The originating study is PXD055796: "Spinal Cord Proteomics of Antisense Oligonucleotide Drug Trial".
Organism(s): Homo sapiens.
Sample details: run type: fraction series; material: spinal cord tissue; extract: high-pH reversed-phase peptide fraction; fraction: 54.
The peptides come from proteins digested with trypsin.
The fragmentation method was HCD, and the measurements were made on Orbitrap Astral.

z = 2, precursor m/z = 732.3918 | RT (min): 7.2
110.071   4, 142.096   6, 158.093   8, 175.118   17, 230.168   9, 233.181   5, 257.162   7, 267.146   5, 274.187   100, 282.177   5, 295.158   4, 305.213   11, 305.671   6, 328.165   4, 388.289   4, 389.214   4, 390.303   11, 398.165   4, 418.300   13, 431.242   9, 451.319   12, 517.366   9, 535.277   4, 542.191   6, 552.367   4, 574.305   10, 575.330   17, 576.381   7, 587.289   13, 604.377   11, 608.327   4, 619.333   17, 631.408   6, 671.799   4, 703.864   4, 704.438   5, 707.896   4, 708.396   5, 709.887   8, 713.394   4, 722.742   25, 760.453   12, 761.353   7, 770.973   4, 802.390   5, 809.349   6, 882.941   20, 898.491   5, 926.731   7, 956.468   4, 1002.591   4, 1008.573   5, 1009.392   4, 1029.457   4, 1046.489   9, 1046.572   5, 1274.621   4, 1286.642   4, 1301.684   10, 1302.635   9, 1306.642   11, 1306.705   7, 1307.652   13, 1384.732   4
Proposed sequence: (+304.21)-IVNEWEDVR
Confidence: 0.99
Modifications: a TMTpro tag on the N-terminus
Molecular formula: C59[13C]7H103N15[15N]2O20
Calculated mass: 1462.7741 Da
Intensity explained: 37%
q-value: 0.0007
Protein match: Ecotropic viral integration site 5 protein homolog (EVI5, O60447)
Position in protein: 141-149
Measured neutral mass: 1462.769 Da
Order taken from the database: W5-E6
Explained peaks: 274.187 is y2; 175.118 is y1; 418.300 is b1; 760.453 is b4; 390.303 is a1; 305.213 is cleaved tag; 1046.489 is y8; 517.366 is b2; 158.093 is y1-NH3; 257.162 is y2-NH3; 631.408 is b3; 1029.457 is y8-NH3; 389.214 is y3